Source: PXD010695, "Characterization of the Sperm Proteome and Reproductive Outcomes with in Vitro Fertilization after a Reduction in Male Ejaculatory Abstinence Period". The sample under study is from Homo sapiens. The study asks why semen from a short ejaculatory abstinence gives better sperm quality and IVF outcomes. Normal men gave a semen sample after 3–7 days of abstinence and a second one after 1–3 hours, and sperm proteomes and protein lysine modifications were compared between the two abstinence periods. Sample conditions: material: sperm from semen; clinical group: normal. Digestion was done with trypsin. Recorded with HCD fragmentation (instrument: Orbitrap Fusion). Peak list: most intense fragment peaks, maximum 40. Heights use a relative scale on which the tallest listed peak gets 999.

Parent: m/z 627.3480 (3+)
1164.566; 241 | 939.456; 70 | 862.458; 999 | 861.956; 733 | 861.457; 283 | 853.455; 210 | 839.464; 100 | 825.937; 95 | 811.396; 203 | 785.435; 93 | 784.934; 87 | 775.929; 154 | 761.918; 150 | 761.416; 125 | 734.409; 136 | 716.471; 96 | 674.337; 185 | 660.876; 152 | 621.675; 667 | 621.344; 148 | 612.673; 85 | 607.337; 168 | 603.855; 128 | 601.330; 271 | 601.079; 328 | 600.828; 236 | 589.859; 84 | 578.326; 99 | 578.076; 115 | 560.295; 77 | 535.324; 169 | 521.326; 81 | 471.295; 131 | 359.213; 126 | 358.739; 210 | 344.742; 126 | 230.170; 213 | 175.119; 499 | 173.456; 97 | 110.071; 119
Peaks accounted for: y1+ +R at 175.119; y4+ +FTH at 560.295; y5+ +N at 674.337; y6+ +H at 811.396; y7+ +Q at 939.456; y9+ +PQ at 1164.566; y10++ +K(tmt) at 761.416; b1+ +(tmt)-E at 359.213; b2+ +K(tmt) at 716.471; b2++ at 358.739; b4++ +PQ at 471.295; b5++ +Q at 535.324; b6++ +H at 603.855; b7++ +N at 660.876; b8++ +F at 734.409; b9++ +T at 784.934; b10++ +H at 853.455; b9-H2O++ at 775.929; precursor-H2O+++ at 621.344; precursor-NH3+++ at 621.675; imm H at 110.071; whole tag at 230.170; y10++ isotope at 761.918; b9++ isotope at 785.435
Proposed peptides:
* (tmt)-EK(tmt)PQQHNFTHR - 0.99
Elemental formula: C77[13C]8H132N24[15N]2O22
Monoisotopic mass: 1879.0219 Da
Bonds covered: 9 of 10
From protein: Transducin beta-like protein 2 (TBL2, Q9Y4P3)
Protein positions: 70-80
Species: Homo sapiens